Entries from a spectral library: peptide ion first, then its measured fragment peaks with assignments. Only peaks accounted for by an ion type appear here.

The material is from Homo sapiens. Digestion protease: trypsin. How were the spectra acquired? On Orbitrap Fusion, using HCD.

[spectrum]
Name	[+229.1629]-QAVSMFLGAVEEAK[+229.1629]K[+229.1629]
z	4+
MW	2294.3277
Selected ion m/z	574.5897
"Product m/z","Intensity","annotation"
"645.395","100","y8++"
"746.406","46","b5"
"531.831","41","y5++"
"893.474","40","b6"
"120.081","33","imm. F"
"581.365","30","y6++"
"701.937","26","y9++"
"376.275","24","y1"
"615.365","23","b4"
"616.885","17","y7++"
"467.308","15","y4++"
"597.354","13","b4-H2O"
"402.789","10","y3++"
"728.396","10","b5-H2O"
"528.335","9","b3"
"102.055","9","imm. E"
"104.053","9","imm. M"
"775.474","7","y10++"
"230.170","7","tag ion"
"229.118","5","int. VE"
"865.483","4","a6"
"201.123","4","int. VE-CO"
"429.266","4","b2"
"718.412","3","a5"
"636.388","3","y8-H2O++"
"1063.582","3","b8"
"358.160","3","int. VEE"
"340.150","2","int. VEE-H2O"
"261.159","2","int. FL"
"358.228","2","b1"
"318.182","2","int. FLG"
Confidence in the match: 0.99